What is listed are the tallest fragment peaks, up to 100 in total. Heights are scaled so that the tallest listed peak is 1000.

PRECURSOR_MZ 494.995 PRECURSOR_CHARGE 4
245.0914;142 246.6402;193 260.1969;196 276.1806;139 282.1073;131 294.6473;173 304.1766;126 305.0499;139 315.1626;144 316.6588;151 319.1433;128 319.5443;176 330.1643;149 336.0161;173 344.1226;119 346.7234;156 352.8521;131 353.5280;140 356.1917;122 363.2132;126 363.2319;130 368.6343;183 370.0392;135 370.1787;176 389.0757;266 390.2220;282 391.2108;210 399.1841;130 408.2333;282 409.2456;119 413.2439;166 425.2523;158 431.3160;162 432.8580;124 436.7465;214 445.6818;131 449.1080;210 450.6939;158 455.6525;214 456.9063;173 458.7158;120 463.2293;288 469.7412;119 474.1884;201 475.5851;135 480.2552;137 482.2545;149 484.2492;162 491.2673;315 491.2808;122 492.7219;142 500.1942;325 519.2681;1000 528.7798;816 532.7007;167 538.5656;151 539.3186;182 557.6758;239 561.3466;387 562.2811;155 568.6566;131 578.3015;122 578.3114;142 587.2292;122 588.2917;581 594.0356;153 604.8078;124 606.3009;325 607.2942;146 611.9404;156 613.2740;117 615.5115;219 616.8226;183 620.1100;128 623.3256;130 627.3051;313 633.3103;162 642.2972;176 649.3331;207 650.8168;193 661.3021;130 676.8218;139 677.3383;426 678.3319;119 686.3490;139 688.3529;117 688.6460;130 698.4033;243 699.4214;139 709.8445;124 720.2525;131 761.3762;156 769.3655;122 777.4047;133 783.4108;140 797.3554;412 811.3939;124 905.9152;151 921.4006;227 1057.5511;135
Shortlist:
1. RFSQSAEDPSSSHMGIKI | confident, 99%
PTMs: none; From protein: Seminal vesicle secretory protein 5 (Svs5, P30933); Protein positions: 25-42; Residues the ladder does not order: R1-F2, E7-D8, M14-I16, K17-I18
Fragment ions: y(2) at 260.20 | y(5) at 561.35 | y(6) at 698.40 | y(9)^2+ at 480.26 | y(10)^2+ at 528.78 | y(10)^3+ at 352.85 | y(12)^2+ at 650.82 | b(2) at 304.18 | b(3) at 391.21 | b(4) at 519.27 | b(5) at 606.30 | b(6) at 677.34 | b(8) at 921.40 | y(12)-NH3^2+ at 642.30 | b(5)-H2O at 588.29 | b(5)-H2O^2+ at 294.65 | b(6)-H2O^2+ at 330.16 | a(2) at 276.18 | a(3) at 363.21 | a(5) at 578.30

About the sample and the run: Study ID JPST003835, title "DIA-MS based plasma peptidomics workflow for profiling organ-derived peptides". The sample was obtained from Mus musculus. Conditions of this sample: material: muscle; extract: endogenous peptide extract. No enzymatic digestion preceded the measurement of these peptides. Note that the instrument was timsTOF HT.